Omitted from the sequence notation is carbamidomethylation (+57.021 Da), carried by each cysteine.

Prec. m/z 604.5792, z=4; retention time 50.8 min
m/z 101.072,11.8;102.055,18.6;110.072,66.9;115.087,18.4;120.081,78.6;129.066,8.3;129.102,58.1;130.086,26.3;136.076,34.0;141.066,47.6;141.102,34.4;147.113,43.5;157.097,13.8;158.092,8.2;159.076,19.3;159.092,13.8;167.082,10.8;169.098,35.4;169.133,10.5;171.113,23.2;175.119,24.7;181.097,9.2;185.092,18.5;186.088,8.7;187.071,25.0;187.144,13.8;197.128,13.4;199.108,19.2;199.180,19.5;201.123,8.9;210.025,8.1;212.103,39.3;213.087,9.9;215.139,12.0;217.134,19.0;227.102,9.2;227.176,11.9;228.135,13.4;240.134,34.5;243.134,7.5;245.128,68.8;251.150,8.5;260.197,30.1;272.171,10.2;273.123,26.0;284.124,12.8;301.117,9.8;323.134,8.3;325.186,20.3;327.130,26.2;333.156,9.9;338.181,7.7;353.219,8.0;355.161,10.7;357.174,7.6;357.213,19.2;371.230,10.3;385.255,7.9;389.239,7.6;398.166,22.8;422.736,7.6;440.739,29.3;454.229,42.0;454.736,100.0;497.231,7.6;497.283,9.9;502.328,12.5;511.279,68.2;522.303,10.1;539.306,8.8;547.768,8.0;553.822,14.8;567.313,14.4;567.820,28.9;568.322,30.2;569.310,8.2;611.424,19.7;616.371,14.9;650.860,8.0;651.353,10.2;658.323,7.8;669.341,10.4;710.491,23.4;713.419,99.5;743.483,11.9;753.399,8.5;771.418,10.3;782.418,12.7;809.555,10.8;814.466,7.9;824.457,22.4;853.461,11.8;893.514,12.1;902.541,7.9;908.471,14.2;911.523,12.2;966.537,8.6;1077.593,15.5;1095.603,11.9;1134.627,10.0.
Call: ADPAALM[Oxidation]ASLHLLPSPTPNLEIK
Confidence: high
Chemical formula: C108H179N27O33S
Organism: Homo sapiens
Order taken from the database: A1-D2, A5-H11, P14-S15
Annotation: {"147.113": "y1 +K", "260.197": "y2 +I", "389.239": "y3 +E", "502.328": "y4 +L", "616.371": "y5 +N", "713.419": "y6 +P", "357.213": "y6++", "814.466": "y7 +T", "911.523": "y8 +P", "1095.603": "y10 +PS", "187.071": "b2 +AD", "284.124": "b3 +P", "355.161": "b4 +A", "547.768": "b11++", "129.102": "y1-H2O", "130.086": "y1-NH3", "371.230": "y3-H2O", "893.514": "y8-H2O", "1077.593": "y10-H2O", "539.306": "y10-H2O++", "159.076": "a2", "240.134": "internal PAA", "325.186": "internal PNL", "338.181": "internal SLH", "353.219": "internal PAAL", "357.174": "internal NLE", "454.229": "internal PNLE", "567.313": "internal PNLEI", "102.055": "immonium E", "110.072": "immonium H"}

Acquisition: The sample was taken from Homo sapiens. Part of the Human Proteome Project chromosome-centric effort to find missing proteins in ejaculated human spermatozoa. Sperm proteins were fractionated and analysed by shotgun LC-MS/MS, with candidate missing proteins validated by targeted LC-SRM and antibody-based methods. Experimental condition: material: ejaculated spermatozoa. Proteolytic enzyme: trypsin. Tandem mass spectra were obtained by HCD.